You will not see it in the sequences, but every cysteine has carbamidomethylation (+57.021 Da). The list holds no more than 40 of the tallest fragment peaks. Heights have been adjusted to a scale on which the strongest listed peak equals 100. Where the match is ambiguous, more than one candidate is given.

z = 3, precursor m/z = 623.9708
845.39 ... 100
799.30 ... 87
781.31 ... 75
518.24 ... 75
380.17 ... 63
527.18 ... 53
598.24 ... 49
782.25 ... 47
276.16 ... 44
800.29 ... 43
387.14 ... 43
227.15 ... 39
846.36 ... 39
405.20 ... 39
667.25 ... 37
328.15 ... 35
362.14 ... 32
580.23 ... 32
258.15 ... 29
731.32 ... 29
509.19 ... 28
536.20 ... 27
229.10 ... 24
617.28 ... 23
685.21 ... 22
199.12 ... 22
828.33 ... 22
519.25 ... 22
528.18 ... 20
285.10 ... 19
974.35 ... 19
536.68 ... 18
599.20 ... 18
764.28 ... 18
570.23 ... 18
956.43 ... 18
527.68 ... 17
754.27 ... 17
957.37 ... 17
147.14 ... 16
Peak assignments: 147.14 [y1 +K], 276.16 [y2 +E], 405.20 [y3 +E], 518.24 [y4 +I], 617.28 [y5 +V], 731.32 [y6 +N], 845.39 [y7 +N], 974.35 [y8 +E], 536.20 [y9++ +P], 380.17 [b3 +ELH], 527.18 [b4 +F], 598.24 [b5 +A], 685.21 [b6 +S], 799.30 [b7 +N], 258.15 [y2-H2O], 828.33 [y7-NH3], 956.43 [y8-H2O], 362.14 [b3-H2O], 509.19 [b4-H2O], 580.23 [b5-H2O], 667.25 [b6-H2O], 781.31 [b7-H2O], 527.68 [y9-NH3++ or y9-H2O++], 570.23 [b10++ or a5], 519.25 [y4 isotope], 599.20 [b5 isotope], 782.25 [b7-H2O isotope], 800.29 [b7 isotope], 846.36 [y7 isotope]
Ranking:
#1 ELHFASNPENNVIEEK [99%]
Elemental formula: C81H124N22O29
Theoretical neutral mass: 1868.8905 Da
Precursor error: +0.1 ppm
Intensity explained: 80%
Bonds covered: 13 of 15
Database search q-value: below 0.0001
Protein: ThiJ/PfpI (Tery_5019, Q10UZ3)
Taxon: Trichodesmium erythraeum
Residues whose order the peaks leave open: E1-H3

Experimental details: The sample material stems from Trichodesmium erythraeum IMS101. Sample details: strain: IMS101. Protein digestion was performed with trypsin. Tandem mass spectra were obtained on Orbitrap Fusion. The fragment scans are low resolution (about ±0.5 m/z).